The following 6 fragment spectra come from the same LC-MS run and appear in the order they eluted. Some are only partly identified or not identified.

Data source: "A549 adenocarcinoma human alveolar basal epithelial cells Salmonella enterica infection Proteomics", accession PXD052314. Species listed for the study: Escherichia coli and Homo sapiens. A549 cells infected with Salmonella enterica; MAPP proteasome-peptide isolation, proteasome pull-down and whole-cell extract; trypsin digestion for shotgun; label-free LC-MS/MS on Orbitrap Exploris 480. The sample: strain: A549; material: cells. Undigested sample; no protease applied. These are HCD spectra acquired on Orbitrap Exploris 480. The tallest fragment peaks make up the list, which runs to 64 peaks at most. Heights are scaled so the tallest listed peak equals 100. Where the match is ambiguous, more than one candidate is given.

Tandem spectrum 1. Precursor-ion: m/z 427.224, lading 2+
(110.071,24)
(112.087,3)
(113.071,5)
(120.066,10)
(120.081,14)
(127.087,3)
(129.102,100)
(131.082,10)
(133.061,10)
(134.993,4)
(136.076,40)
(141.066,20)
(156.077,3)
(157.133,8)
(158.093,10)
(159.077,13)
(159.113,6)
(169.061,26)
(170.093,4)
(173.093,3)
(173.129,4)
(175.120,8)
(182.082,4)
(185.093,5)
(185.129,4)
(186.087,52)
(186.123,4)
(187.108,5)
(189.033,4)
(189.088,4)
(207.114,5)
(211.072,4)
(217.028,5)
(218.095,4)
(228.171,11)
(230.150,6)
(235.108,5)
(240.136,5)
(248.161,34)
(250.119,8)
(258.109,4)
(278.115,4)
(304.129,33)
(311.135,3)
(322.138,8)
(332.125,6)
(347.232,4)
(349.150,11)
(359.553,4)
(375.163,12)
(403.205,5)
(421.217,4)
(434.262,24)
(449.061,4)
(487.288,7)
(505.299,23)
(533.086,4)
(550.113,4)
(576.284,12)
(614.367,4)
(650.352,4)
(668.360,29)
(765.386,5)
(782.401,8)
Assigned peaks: 120.07: y1; 248.16: y2; 347.23: y3; 434.26: y4; 505.30: y5; 668.36: y6; 782.40: y7; 186.09: b2; 349.15: b3; 230.15: y2-H2O; 487.29: y5-H2O; 650.35: y6-H2O; 765.39: y7-NH3; 169.06: b2-NH3; 332.13: b3-NH3; 158.09: a2; 131.08: internal AS-CO; 141.07: internal AS-H2O; 159.08: internal AS; 159.11: internal SV-CO; 187.11: internal SV; 207.11: internal YA-CO; 228.17: internal VK; 235.11: internal YA; 250.12: internal NY-CO; 278.12: internal NY; 304.13: internal YAS-H2O; 322.14: internal YAS; 136.08: imm. Y
Candidates:
1. ANYASVKT (firm, 99%)

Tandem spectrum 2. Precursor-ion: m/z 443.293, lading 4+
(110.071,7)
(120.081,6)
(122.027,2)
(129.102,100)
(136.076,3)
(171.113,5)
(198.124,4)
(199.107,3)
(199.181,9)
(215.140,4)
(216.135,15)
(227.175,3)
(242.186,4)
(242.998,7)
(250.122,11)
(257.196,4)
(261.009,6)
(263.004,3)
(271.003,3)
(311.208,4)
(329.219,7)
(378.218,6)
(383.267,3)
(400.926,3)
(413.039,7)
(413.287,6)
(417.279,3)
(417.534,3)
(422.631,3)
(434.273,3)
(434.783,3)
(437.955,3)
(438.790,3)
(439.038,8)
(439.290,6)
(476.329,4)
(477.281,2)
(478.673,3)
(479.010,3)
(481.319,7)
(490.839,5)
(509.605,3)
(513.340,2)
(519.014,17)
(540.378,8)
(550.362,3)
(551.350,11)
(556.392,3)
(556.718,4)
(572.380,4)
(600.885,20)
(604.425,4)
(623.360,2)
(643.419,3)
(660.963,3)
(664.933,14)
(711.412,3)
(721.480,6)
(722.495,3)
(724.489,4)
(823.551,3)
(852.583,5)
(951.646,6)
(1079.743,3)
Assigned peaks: 122.03: y1; 250.12: y2; 378.22: y3; 477.28: y4; 551.35: y9(2+); 600.89: y10(2+); 400.93: y10(3+); 664.93: y11(2+); 721.48: y12(2+); 481.32: y12(3+); 519.01: y13(3+); 216.14: b2; 329.22: b3; 198.12: b2-H2O; 199.11: b2-NH3; 311.21: b3-H2O; 383.27: b7-NH3(2+); 438.79: precursor-H2O(4+); 439.04: precursor-NH3(4+); 439.29: precursor-NH3(4+) M+1
Candidates:
1. SKILKVIRKNLVKKC (tentative, 50%)
2. SKILKVIRKNIVKKC (tentative, 50%)
I/L variants: identical fragment masses.

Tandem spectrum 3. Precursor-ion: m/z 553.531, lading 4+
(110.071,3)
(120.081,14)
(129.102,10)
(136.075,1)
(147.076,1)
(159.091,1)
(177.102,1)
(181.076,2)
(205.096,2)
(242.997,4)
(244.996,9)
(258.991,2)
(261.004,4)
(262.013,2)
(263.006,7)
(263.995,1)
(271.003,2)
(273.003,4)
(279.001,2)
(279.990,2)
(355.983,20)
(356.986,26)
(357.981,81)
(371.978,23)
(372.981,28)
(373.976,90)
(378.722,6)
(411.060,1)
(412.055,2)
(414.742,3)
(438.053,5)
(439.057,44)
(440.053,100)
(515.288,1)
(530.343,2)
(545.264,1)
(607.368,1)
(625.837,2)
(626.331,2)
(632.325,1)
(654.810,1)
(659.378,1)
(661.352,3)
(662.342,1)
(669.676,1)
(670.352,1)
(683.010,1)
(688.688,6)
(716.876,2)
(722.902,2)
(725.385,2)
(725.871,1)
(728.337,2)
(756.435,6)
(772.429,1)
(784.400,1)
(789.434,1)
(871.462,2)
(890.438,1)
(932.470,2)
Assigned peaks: 530.34: y4; 659.38: y5; 756.44: y6; 378.72: y6(2+); 871.46: y7; 625.84: y11(2+); 661.35: y12(2+); 725.39: y13(2+); 789.43: y14(2+); 669.68: y17(3+); 688.69: y18(3+); 205.10: b2; 728.34: b13(2+); 716.88: y13-NH3(2+); 177.10: a2; 110.07: imm. H; 120.08: imm. F; 159.09: imm. W
Candidates:
1. FGNEWKQAGGHKDPEKNRL (good, 90%)

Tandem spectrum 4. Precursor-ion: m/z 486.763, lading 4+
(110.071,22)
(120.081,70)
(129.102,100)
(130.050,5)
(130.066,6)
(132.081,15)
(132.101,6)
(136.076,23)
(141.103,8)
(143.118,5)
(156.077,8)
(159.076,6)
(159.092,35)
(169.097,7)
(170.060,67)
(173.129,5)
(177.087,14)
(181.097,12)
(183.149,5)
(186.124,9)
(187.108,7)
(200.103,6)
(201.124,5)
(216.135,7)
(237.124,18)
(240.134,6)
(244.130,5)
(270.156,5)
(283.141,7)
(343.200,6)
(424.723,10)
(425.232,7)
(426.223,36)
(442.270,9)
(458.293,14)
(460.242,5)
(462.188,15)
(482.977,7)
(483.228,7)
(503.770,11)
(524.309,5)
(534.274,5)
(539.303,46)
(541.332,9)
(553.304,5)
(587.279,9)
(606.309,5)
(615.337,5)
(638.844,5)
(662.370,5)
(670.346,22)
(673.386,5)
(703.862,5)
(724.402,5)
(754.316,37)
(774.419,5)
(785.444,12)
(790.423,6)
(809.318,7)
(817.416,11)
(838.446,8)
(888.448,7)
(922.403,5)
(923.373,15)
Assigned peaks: 426.22: y4; 539.30: y5; 270.16: y5(2+); 670.35: y6; 817.42: y7; 888.45: y8; 244.13: b2; 343.20: b3; 442.27: b4; 541.33: b5; 425.23: b4-NH3; 524.31: b5-NH3; 216.14: a2; 110.07: imm. H; 120.08: imm. F
Candidates:
1. KDVVVQKQMAFMLGRHG (firm, 99%)

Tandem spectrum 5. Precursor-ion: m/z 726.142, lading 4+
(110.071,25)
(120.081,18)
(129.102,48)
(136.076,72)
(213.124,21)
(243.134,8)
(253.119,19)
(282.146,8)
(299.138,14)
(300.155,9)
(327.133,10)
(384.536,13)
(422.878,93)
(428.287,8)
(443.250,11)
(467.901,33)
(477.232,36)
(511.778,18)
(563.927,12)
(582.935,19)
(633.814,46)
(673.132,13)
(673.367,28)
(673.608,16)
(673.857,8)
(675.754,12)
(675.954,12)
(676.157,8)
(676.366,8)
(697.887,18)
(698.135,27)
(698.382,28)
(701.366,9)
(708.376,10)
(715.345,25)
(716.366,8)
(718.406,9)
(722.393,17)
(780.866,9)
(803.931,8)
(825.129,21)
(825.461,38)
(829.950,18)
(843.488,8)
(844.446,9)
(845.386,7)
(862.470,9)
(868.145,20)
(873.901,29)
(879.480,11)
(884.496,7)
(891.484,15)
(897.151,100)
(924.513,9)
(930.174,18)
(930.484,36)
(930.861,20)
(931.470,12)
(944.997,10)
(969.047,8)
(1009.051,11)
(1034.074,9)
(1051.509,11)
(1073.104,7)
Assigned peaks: 718.41: y6; 722.39: y11(2+); 829.95: y13(2+); 879.48: y14(2+); 945.00: y15(2+); 1009.05: y16(2+); 1073.10: y17(2+); 825.13: y20(3+); 868.15: y21(3+); 897.15: y22(3+); 930.17: y23(3+); 697.89: y23(4+); 213.12: b2; 300.16: b3; 282.15: b3-H2O; 136.08: imm. Y; 698.14: y23(4+) M+1; 698.38: y23(4+) M+2; 825.46: y20(3+) M+1
Candidates:
1. [Acetyl]-AVSESQLKKMVSKYKYRDLTVRET (good, 90%)

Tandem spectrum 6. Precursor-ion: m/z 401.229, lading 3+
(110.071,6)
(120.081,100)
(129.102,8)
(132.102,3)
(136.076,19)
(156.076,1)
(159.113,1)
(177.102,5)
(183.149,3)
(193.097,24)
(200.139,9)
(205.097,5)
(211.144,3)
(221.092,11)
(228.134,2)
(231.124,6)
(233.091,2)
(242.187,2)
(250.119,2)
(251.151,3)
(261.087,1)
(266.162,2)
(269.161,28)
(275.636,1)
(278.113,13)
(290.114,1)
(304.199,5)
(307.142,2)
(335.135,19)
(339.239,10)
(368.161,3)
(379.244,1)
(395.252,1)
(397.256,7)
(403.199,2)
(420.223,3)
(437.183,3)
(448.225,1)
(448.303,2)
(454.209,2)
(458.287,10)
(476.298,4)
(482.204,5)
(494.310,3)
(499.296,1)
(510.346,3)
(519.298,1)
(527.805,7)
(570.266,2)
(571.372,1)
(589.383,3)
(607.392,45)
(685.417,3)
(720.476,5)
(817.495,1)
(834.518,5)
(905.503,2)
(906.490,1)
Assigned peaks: 132.10: y1; 269.16: y2; 397.26: y3; 607.39: y5; 304.20: y5(2+); 720.48: y6; 834.52: y7; 499.30: y8(2+); 527.81: y9(2+); 205.10: b2; 368.16: b3; 482.20: b4; 251.15: y2-H2O; 379.24: y3-H2O; 817.50: y7-NH3; 177.10: a2; 454.21: a4; 183.15: internal IP-CO; 193.10: internal GY-CO; 200.14: internal NI-CO; 211.14: internal IP; 221.09: internal GY; 228.13: internal NI; 242.19: internal LK; 250.12: internal YN-CO; 266.16: internal KH; 278.11: internal YN; 335.14: internal GYN; 339.24: internal PLK; 476.30: internal PLKH; 110.07: imm. H; 120.08: imm. F; 136.08: imm. Y
Candidates:
1. FGYNIPLKHL (firm, 99%)